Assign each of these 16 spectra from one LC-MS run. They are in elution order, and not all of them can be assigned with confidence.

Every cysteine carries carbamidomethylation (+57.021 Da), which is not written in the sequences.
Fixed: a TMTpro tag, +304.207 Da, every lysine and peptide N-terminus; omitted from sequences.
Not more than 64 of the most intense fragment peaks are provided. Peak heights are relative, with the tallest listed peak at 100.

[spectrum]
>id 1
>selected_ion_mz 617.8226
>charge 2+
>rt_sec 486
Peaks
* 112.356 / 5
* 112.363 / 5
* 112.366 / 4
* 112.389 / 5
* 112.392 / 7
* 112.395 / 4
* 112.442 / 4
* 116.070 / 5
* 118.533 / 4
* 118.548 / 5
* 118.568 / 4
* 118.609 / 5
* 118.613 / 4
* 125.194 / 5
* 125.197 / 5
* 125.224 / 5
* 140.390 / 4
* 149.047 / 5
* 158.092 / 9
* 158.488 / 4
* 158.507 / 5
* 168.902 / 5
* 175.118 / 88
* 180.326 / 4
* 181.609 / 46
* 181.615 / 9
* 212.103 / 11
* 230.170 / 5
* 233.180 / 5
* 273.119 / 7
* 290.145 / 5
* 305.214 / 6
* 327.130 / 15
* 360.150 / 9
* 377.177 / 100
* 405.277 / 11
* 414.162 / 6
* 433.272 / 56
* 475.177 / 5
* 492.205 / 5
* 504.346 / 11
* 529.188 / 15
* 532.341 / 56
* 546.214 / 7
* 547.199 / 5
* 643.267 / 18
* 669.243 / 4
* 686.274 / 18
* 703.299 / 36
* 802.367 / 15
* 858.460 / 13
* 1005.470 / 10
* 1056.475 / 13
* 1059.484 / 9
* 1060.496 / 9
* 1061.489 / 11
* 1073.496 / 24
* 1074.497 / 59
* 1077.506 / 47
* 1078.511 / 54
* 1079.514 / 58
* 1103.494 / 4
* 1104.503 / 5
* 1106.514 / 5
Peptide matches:
- QVPNDSDR - good
Monoisotopic mass: 1233.6274 Da
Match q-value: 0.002
From protein: LYR motif-containing protein 2 (LYRM2, Q9NU23)
Residues: 35-42
Annotation: y1 = 175.118, y2 = 290.145, y3 = 377.177, y4 = 492.205, y6 = 703.299, y7 = 802.367, b1 = 433.272, b2 = 532.341, b5 = 858.460, y1-NH3 = 158.092, y2-NH3 = 273.119, y3-NH3 = 360.150, y4-NH3 = 475.177, y6-NH3 = 686.274, a1 = 405.277, a2 = 504.346, PN internal = 212.103, PND internal = 327.130, PNDS internal = 414.162, PNDSD internal = 529.188, tag ion = 305.214

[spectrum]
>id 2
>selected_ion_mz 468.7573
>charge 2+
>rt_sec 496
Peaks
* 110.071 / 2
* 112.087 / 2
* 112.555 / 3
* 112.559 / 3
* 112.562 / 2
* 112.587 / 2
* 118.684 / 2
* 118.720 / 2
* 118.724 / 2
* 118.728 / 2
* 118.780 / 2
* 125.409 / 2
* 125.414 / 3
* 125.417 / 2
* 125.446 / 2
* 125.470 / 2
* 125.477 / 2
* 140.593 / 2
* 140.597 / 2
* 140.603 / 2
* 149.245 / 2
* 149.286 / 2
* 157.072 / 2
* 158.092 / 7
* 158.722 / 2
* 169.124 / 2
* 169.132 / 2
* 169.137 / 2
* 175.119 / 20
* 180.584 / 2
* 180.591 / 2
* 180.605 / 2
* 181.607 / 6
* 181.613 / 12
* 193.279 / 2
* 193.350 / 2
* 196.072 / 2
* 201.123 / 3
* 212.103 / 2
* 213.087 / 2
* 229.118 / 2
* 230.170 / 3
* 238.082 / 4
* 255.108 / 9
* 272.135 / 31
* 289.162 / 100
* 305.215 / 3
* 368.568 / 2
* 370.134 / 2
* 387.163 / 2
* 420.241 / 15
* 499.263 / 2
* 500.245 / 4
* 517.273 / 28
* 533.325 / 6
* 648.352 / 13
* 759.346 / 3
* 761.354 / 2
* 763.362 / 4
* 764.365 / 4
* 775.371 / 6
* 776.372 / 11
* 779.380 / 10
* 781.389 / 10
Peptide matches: no confident match

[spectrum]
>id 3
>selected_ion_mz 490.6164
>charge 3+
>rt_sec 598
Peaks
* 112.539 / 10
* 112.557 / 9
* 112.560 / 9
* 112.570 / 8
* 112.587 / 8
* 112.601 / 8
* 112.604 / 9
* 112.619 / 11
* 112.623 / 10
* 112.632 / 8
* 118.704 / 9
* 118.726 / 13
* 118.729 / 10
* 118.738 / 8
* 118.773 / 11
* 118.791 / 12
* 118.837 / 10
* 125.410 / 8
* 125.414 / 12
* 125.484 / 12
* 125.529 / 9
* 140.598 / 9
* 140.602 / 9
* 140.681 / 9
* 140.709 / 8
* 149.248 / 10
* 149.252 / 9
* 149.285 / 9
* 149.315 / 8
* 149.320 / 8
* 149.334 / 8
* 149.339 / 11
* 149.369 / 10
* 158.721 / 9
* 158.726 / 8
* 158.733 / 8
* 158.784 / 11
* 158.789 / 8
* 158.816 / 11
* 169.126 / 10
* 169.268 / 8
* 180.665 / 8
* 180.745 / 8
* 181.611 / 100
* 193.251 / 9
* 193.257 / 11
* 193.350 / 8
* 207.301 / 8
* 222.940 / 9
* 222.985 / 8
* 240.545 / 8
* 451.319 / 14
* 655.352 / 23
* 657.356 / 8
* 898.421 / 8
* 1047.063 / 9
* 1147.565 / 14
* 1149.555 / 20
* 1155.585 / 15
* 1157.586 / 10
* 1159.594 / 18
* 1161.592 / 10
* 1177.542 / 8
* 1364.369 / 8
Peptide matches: unassigned

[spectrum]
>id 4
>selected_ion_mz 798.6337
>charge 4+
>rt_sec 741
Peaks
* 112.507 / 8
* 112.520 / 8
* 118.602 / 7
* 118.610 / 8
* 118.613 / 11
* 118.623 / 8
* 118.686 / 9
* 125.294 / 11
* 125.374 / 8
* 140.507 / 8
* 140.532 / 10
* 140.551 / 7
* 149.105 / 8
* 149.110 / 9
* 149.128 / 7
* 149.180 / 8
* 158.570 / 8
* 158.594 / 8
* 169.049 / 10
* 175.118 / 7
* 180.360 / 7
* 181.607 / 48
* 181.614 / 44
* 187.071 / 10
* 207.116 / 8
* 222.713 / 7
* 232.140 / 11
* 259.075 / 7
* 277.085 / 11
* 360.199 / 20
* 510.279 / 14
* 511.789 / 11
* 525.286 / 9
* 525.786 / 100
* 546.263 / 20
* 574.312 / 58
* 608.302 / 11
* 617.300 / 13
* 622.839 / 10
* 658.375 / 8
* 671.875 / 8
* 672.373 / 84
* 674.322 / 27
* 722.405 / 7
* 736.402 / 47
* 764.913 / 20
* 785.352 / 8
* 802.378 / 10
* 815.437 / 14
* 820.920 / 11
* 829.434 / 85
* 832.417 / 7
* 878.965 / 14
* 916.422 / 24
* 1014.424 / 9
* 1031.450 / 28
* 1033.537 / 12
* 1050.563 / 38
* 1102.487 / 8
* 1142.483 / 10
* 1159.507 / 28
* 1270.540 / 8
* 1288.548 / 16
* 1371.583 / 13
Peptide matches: unknown

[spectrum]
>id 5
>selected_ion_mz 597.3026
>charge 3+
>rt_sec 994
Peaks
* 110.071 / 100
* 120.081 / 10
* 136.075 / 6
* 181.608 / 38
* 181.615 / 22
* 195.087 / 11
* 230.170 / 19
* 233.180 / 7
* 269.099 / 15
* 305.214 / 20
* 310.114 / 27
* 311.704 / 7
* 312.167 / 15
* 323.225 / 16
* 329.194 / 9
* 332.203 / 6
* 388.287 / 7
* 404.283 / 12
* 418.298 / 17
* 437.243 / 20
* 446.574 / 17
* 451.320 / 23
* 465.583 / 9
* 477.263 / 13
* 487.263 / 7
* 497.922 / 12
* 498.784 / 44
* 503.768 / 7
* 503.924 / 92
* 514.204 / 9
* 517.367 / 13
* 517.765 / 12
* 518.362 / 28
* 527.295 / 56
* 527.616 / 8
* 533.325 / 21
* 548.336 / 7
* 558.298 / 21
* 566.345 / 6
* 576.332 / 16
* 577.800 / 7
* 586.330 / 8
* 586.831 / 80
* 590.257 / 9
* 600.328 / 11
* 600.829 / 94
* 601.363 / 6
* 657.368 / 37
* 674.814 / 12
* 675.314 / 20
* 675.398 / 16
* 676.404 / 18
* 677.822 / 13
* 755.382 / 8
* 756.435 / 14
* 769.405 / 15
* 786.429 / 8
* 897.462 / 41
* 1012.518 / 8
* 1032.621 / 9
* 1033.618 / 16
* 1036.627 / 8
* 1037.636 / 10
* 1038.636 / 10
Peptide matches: no reliable match

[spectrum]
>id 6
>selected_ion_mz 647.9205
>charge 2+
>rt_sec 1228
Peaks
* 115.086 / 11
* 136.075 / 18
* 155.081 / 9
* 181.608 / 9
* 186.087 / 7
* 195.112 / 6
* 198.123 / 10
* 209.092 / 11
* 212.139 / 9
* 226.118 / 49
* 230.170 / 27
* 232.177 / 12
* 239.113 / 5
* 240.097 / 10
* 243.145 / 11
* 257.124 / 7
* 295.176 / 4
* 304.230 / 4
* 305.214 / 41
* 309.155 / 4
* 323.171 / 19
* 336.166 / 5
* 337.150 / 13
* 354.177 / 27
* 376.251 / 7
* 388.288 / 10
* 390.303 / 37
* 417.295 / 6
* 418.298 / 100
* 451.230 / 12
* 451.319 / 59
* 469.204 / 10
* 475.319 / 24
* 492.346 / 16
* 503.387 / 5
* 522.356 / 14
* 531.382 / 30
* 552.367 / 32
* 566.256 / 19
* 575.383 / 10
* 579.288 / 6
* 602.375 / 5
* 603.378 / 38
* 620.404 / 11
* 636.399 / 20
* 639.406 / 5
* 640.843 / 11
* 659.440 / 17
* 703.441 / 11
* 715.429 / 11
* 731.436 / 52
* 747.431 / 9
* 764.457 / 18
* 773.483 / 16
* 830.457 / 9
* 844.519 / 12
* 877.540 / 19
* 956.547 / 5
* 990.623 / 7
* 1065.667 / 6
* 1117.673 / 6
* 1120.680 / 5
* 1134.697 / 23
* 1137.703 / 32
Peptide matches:
- ILQGGAK - tentative
Annotation: y1 = 451.319, y2 = 522.356, y4 = 636.399, y5 = 764.457, y6 = 877.540, b1 = 418.298, b2 = 531.382, b3 = 659.440, b5 = 773.483, b6 = 844.519, y5-NH3 = 747.431, a1 = 390.303, a2 = 503.387, prec-NH3²⁺ = 639.406, GGA internal = 186.087, tag ion = 305.214

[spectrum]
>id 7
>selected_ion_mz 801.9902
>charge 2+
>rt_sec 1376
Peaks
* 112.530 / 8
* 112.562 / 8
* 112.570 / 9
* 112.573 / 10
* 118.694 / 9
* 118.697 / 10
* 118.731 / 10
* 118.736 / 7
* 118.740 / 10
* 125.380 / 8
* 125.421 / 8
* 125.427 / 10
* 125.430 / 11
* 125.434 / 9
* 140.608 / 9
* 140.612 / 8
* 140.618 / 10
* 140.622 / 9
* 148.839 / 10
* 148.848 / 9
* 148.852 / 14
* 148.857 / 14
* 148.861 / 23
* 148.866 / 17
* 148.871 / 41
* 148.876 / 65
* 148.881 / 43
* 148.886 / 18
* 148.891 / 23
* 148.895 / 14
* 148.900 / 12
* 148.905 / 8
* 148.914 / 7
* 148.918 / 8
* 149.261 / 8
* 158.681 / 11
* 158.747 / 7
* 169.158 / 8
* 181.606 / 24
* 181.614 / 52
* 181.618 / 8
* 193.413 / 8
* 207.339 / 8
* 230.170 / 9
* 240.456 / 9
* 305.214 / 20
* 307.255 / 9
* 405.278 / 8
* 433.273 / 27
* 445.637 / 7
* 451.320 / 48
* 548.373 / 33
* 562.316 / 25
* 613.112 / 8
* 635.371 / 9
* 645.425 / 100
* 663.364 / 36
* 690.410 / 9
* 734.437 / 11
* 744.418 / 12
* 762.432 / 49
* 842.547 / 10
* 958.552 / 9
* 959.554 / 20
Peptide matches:
- QETVPVPPK - good
Monoisotopic mass: 1601.9638 Da
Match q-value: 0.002
From protein: Methionyl-tRNA formyltransferase, mitochondrial (MTFMT, Q96DP5)
Residues: 190-198
Annotation: y1 = 451.320, y2 = 548.373, y3 = 645.425, b1 = 433.273, b2 = 562.316, b3 = 663.364, b4 = 762.432, b6 = 958.552, b4-H2O = 744.418, a1 = 405.278, a3 = 635.371, a4 = 734.437, tag ion = 305.214

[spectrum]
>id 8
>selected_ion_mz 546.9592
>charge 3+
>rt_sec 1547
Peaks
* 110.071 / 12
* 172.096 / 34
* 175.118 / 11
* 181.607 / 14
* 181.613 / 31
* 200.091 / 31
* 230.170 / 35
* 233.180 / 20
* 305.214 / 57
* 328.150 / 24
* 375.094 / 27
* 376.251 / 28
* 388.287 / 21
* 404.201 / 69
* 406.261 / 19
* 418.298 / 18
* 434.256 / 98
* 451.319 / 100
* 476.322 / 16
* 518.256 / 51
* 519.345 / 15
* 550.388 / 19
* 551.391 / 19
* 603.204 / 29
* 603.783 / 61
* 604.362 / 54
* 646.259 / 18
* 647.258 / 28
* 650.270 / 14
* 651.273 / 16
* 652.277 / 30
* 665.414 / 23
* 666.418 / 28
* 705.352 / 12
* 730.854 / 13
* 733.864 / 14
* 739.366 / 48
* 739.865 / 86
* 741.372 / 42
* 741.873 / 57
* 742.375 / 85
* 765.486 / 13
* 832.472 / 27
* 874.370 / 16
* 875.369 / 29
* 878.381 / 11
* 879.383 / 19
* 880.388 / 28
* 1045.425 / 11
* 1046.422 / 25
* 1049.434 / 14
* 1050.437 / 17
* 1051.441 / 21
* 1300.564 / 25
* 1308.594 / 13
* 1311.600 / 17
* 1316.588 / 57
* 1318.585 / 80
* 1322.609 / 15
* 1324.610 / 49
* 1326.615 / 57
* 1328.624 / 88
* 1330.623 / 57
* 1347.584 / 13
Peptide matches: none found

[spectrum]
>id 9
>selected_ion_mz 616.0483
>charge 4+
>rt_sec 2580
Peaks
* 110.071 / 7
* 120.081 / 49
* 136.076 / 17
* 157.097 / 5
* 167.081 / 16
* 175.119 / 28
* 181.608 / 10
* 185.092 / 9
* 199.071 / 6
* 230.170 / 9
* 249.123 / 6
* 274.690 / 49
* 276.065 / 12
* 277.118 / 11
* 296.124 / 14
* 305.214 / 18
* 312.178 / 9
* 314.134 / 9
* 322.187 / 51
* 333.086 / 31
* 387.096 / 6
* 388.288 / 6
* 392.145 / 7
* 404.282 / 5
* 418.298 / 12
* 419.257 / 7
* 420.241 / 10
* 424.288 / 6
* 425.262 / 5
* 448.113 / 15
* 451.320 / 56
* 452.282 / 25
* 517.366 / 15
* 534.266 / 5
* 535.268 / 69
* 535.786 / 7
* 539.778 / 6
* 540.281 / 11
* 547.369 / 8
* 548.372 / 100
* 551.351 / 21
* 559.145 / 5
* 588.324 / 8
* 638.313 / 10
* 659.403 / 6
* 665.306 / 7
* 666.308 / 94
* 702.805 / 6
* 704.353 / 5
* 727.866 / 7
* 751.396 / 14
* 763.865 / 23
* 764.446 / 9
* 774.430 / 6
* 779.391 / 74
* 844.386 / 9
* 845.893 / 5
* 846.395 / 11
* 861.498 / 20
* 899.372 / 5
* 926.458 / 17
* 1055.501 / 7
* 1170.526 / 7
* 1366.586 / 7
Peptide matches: not identified

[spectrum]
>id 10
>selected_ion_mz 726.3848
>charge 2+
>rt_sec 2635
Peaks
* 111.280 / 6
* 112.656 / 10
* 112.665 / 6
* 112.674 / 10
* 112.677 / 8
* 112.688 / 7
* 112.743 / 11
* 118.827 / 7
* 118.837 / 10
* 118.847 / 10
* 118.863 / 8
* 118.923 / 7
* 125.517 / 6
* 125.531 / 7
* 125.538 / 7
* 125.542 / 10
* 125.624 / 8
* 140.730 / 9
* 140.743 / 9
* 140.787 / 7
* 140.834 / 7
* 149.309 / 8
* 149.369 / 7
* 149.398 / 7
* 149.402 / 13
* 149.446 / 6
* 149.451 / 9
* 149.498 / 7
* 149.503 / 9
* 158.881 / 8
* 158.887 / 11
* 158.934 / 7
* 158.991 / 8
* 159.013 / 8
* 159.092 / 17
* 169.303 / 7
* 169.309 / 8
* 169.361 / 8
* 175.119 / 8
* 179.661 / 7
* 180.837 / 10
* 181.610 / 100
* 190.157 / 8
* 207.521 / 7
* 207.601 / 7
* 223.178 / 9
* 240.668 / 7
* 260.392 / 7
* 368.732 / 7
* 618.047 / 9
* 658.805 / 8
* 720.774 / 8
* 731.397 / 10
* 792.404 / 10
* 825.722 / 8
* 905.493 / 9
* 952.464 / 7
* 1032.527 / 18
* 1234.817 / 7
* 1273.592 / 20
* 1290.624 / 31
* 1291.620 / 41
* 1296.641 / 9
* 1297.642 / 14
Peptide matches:
- DEATALWWR - fair
Annotation: y1 = 175.119, y5 = 731.397, y8 = 1032.527, b5 = 792.404, b6 = 905.493, immonium W = 159.092

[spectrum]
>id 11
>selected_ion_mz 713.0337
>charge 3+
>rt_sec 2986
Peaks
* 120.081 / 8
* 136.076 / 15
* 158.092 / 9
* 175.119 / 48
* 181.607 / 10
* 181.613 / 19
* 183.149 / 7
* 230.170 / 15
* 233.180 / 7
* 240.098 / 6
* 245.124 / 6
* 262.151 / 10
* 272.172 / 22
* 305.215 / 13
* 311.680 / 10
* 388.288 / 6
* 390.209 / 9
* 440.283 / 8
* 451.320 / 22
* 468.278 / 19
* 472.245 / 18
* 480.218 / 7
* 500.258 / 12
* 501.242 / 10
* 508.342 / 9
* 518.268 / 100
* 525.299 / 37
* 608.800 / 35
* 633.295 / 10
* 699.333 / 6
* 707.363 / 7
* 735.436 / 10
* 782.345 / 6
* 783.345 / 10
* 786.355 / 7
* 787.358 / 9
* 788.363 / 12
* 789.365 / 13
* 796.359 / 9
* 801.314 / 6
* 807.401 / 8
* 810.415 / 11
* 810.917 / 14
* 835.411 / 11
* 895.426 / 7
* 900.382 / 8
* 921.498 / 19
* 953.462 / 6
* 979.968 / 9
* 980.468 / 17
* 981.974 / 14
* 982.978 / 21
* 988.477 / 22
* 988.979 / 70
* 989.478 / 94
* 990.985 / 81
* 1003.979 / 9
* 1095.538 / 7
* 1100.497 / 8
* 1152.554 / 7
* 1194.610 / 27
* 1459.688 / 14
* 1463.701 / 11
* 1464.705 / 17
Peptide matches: no confident match

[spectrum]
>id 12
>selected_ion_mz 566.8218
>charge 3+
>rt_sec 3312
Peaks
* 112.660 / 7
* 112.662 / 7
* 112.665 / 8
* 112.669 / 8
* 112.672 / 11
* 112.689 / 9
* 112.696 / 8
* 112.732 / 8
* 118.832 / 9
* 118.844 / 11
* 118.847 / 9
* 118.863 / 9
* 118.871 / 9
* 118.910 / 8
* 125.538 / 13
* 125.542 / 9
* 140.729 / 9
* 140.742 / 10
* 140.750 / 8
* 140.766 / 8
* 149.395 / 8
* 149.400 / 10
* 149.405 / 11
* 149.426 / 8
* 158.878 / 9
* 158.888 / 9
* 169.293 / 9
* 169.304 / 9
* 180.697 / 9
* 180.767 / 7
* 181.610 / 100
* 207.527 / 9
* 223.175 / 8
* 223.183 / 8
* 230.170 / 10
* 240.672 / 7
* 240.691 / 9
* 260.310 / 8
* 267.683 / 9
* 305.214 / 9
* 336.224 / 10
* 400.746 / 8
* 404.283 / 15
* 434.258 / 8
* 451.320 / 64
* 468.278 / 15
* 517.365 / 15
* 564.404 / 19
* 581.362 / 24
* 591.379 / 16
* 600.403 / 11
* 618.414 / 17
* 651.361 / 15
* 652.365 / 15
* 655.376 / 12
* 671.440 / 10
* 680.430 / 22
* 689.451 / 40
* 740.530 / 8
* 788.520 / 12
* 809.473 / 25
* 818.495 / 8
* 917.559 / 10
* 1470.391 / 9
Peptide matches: no confident match

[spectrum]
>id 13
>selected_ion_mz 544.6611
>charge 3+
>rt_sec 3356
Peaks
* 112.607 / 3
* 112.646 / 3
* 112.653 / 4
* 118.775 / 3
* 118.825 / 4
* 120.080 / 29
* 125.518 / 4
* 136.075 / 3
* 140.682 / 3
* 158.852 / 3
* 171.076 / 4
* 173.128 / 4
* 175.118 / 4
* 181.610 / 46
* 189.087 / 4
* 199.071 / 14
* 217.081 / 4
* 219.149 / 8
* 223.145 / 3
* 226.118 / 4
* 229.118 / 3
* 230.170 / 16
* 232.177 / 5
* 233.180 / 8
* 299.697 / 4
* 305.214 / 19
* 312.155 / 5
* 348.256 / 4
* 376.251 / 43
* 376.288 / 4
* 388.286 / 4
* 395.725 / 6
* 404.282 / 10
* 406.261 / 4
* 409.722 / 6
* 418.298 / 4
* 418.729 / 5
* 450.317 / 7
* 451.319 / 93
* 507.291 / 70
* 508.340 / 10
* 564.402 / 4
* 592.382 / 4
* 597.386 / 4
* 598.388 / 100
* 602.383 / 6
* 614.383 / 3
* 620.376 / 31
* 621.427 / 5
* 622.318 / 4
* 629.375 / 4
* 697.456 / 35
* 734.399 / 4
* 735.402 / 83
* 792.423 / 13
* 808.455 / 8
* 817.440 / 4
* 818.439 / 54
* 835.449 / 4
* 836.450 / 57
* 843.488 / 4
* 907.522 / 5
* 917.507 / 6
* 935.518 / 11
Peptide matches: unidentified

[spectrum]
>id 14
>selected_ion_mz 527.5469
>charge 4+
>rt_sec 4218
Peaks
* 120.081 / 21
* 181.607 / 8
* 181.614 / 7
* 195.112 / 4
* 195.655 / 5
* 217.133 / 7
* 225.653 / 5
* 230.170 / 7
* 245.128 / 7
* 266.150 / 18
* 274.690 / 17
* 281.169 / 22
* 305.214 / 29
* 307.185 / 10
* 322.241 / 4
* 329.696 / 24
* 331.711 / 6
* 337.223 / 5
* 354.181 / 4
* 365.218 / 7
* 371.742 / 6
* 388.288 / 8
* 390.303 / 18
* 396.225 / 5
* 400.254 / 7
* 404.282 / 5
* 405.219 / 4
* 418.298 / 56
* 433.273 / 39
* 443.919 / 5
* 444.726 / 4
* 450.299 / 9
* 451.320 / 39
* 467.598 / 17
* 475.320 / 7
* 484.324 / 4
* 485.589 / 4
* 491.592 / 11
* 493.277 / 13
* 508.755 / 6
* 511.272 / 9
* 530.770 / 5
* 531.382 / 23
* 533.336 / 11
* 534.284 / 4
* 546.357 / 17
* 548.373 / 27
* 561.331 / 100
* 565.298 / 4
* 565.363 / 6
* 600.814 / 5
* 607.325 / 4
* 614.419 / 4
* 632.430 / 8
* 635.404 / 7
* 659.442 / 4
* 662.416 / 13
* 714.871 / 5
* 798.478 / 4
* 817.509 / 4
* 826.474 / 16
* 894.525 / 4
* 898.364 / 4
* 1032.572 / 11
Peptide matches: none found

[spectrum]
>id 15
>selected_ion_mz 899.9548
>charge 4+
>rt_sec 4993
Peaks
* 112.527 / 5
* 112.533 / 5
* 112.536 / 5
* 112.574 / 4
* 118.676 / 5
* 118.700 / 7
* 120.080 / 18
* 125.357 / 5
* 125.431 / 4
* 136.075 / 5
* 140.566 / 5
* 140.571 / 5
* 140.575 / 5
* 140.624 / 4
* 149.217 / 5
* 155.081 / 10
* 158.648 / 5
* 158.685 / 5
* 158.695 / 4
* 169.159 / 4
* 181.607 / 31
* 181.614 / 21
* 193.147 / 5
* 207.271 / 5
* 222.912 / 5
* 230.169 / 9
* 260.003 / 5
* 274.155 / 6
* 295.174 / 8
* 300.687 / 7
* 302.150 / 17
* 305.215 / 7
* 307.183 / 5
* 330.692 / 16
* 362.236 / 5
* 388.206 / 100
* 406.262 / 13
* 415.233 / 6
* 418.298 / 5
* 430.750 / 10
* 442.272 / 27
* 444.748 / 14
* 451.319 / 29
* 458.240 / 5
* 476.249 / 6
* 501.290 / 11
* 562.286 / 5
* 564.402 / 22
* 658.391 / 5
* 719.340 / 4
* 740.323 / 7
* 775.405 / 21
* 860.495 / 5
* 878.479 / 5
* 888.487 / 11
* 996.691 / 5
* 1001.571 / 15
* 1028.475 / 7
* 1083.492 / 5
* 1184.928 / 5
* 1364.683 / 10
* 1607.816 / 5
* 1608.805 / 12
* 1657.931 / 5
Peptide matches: not identified

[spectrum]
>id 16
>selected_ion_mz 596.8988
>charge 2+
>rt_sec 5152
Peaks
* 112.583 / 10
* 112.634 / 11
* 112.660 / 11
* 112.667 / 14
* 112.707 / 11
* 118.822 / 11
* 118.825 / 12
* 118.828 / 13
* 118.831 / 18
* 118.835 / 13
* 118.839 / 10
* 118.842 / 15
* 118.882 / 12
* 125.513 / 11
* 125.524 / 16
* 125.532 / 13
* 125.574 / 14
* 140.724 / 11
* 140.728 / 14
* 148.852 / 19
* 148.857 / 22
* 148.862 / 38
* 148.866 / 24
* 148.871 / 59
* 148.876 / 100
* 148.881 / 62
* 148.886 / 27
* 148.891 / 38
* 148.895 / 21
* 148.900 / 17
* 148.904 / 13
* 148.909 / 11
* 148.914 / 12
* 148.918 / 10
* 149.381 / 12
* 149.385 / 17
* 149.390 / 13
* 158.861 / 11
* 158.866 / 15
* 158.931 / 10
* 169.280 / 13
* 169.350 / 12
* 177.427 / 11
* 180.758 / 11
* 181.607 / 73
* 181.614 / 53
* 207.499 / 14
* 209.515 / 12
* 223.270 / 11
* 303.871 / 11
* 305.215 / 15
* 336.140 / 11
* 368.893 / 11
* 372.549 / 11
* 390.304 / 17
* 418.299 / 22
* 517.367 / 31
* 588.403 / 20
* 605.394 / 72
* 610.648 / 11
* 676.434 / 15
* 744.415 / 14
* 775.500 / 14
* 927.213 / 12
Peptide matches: no reliable match

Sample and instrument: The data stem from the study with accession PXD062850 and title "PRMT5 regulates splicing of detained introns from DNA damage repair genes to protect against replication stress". Organism of origin: Homo sapiens. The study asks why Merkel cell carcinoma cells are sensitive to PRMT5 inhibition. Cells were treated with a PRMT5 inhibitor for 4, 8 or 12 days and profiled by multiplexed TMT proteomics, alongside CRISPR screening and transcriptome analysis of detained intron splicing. Urea lysis, reduction and alkylation, chloroform-methanol precipitation, LysC/trypsin digestion, TMT labelling, basic pH reversed-phase fractionation (96 concatenated to 24, 12 analysed), LC-MS/MS on Orbitrap Eclipse. Experimental condition: material: Merkel cell carcinoma cells. Enzymatic digestion was performed using trypsin. Acquisition: HCD on Orbitrap Eclipse.